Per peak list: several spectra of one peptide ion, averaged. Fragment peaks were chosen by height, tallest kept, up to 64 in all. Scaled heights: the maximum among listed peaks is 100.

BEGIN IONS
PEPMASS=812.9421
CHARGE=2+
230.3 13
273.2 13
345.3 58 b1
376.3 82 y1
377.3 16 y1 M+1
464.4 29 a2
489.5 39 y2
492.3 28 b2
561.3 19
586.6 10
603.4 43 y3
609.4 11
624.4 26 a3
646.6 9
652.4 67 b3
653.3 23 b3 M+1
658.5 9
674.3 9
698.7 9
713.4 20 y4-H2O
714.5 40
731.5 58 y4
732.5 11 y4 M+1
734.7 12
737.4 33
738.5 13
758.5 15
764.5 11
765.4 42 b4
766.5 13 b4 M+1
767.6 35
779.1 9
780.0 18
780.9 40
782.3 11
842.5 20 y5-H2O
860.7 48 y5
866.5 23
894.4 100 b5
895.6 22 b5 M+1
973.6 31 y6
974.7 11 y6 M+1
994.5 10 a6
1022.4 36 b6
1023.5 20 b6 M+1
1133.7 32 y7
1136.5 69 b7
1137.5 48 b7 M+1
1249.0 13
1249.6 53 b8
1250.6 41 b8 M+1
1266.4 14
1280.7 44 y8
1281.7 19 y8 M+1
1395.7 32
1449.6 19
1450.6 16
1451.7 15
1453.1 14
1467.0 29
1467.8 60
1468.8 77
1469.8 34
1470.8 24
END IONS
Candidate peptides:
#1 (tmt)-DFC(cam)LEQNIK(tmt) - very high
PTMs: a TMT 6/10/11-plex tag on the N-terminus, carbamidomethylation on C3 and a TMT 6/10/11-plex tag on K9
Calculated mass: 1623.8696 Da
Share of listed intensity explained: 62%

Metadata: The sample material stems from Zea mays. The data were collected using CID fragmentation. The fragment scans are low resolution (about ±0.5 m/z).